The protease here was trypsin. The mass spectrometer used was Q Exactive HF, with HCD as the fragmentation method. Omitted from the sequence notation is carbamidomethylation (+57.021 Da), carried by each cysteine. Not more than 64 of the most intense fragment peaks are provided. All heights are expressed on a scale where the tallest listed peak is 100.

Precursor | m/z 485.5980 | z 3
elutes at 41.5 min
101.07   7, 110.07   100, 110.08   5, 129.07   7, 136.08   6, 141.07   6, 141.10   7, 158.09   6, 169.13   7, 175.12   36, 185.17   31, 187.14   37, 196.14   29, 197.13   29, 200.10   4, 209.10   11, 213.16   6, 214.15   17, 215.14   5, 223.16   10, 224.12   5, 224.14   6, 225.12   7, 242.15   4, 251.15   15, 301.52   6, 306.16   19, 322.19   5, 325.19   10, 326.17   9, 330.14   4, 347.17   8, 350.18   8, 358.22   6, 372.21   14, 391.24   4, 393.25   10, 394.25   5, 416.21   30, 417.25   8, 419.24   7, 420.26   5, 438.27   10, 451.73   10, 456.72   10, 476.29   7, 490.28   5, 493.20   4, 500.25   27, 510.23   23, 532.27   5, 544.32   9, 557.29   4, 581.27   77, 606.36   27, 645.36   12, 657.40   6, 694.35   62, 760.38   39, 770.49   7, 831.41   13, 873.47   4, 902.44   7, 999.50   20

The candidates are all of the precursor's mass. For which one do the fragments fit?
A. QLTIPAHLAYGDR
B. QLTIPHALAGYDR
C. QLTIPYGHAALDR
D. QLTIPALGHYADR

A; QLTIPAHLAYGDR.

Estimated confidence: 99%
Ion assignments: 101.07 (a1); 110.07 (imm. H); 136.08 (imm. Y); 158.09 (y1-NH3); 175.12 (y1); 187.14 (int. LT-CO); 197.13 (int. LT-H2O); 209.10 (int. AH); 214.15 (a2); 215.14 (int. LT); 223.16 (int. HL-CO); 225.12 (b2-NH3); 242.15 (b2); 251.15 (int. HL); 306.16 (int. PAH); 322.19 (int. AHL); 325.19 (b3-H2O); 326.17 (b3-NH3); 330.14 (y3-NH3); 347.17 (y3); 372.21 (b7-H2O++); 416.21 (y7++); 419.24 (int. IPAH); 438.27 (b4-H2O); 451.73 (y8++); 490.28 (int. PAHLA); 493.20 (y4-NH3); 500.25 (y9++); 510.23 (y4); 581.27 (y5); 606.36 (b6-H2O); 694.35 (y6); 831.41 (y7); 902.44 (y8); 999.50 (y9)